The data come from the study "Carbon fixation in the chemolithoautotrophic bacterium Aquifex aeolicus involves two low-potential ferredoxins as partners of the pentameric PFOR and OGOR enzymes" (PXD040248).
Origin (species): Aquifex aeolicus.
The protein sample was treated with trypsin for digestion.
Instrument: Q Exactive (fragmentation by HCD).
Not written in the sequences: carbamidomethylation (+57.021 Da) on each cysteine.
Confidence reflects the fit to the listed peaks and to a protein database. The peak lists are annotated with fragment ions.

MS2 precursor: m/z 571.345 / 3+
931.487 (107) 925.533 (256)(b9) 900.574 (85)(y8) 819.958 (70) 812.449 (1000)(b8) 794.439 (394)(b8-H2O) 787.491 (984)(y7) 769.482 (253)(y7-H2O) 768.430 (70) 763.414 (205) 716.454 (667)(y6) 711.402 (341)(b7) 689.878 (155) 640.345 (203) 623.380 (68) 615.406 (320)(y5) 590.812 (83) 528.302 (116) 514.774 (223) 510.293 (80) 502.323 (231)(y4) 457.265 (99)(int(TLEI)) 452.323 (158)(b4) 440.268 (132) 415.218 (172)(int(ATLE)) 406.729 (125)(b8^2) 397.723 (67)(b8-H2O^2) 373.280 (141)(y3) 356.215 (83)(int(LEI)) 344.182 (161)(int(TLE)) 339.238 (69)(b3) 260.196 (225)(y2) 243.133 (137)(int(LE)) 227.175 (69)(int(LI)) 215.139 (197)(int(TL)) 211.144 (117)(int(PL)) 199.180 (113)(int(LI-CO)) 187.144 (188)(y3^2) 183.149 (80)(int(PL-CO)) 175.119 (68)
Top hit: KPLISGDTLATLEILK (0.99)
PTMs: none
Calculated monoisotopic mass: 1711.0131 Da
Intensity explained: 81%
Bonds covered: 10 of 15
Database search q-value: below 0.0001
Observed mass: 1711.013 Da
Residues whose order the peaks leave open: K1-L3, S5-D7, L15-K16